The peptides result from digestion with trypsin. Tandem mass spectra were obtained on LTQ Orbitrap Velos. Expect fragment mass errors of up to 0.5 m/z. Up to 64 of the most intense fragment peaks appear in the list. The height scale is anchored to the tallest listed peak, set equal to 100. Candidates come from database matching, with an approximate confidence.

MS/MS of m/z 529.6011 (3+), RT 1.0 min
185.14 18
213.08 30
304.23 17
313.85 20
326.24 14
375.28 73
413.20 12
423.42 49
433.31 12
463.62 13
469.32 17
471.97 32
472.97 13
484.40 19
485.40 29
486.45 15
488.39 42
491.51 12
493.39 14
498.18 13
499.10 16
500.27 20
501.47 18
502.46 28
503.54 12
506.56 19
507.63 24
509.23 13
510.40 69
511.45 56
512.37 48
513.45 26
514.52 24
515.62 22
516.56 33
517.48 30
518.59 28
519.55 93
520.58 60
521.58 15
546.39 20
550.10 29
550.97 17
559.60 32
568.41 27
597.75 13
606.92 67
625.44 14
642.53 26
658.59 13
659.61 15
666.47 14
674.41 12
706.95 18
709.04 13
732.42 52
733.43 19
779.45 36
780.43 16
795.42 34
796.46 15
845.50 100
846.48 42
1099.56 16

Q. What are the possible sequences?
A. GLVAQVTDEDALAER
Reliability: 0.99
Lower-ranked matches: n/a

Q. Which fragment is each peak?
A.
y2: 304.23
y3: 375.28
b5: 469.32
y4: 488.39
y9(2+): 510.40
y5 or y10(2+): 559.60
b6: 568.41
b12(2+): 606.92
b13(2+): 642.53
y12(2+): 659.61
y6: 674.41
b14(2+): 706.95
y13(2+): 709.04
b11: 1099.56

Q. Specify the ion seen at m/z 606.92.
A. The m/z 606.92 peak is b12(2+), meaning the first 12 residues (GLVAQVTDEDAL), charge 2+.

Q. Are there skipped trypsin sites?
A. None.

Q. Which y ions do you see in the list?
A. y2, y3, y4, y6, y9, y12 and y13.

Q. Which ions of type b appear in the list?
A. b5, b6, b11, b12, b13 and b14.